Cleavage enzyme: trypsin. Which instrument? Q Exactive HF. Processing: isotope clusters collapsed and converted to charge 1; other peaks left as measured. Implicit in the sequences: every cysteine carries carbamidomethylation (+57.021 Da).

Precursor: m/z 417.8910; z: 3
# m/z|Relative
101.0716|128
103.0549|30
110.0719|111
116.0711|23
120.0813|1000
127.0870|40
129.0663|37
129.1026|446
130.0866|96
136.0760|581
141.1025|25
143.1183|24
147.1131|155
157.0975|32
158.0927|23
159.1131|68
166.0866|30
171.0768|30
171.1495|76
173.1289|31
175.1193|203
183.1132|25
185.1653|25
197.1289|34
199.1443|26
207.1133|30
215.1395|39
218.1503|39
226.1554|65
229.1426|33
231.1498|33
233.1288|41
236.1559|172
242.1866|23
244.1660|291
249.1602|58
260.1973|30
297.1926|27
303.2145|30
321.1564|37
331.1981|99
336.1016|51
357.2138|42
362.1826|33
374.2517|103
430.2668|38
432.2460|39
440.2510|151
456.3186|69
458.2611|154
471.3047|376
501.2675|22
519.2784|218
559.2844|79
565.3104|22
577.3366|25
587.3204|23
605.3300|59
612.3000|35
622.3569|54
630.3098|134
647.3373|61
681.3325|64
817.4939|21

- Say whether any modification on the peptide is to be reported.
  None to report.

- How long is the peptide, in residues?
  Length: 11 residues.

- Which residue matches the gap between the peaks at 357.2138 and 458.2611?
  Taking the difference yields 101.0473, in agreement with threonine (T), residue mass 101.0477.

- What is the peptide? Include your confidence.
  KLDTFQSTSPK
Confidence: 99%

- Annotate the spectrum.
  120.0813 is immonium F, 129.1026 is y1-H2O, 244.1660 is y2, 519.2784 is y5, 147.1131 is y1, 458.2611 is b4, 440.2510 is b4-H2O, 630.3098 is y6-NH3, 101.0716 is immonium Q, 331.1981 is y3, 130.0866 is y1-NH3, 226.1554 is y2-H2O, 647.3373 is y6, 605.3300 is b5, 357.2138 is b3, 432.2460 is y4, 430.2668 is a4, 157.0975 is y3-H2O++, 577.3366 is a5, 242.1866 is b2, 587.3204 is b5-H2O, 501.2675 is y5-H2O

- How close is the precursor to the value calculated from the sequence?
  The deviation from the calculated m/z of 417.8908 is +0.4 ppm.

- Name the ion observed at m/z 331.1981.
  That's y3 at m/z 331.1981, in other words the last 3 residues (SPK), charge 1+.